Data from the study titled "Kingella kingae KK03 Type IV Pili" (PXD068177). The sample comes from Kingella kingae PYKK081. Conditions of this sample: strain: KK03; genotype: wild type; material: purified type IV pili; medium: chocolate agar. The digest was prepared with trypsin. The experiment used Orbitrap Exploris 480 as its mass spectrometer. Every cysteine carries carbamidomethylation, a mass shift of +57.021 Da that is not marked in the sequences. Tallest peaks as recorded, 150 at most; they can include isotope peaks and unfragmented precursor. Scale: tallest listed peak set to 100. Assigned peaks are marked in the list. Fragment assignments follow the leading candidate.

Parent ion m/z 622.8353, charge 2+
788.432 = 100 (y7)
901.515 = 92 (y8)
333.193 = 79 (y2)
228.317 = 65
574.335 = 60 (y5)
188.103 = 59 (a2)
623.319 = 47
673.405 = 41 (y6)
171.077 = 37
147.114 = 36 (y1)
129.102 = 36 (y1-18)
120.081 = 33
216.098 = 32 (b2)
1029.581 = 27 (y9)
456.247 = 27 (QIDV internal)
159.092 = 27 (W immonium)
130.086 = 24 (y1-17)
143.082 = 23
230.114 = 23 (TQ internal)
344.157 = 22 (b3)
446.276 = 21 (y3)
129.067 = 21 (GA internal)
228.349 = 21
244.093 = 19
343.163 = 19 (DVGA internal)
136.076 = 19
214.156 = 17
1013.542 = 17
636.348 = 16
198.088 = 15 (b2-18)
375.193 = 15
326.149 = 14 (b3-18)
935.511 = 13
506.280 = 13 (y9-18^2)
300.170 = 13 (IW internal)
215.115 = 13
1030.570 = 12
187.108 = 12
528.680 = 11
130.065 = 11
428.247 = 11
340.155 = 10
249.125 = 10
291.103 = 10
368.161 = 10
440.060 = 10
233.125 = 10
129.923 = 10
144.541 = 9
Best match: NTQIDVGAIWK
How sure: 99%
Elemental formula: C56H89N15O17 | Monoisotopic mass: 1243.6561 Da | Precursor error: -0.0 ppm | Explained intensity: 62% | Bond coverage: 8 of 10 | From protein: Colicin I receptor (cirA, A0AAX2J524) | Location: 444-454 | Taxon: Kingella kingae | Order not fixed by the main ion series: N1-T2, G7-A8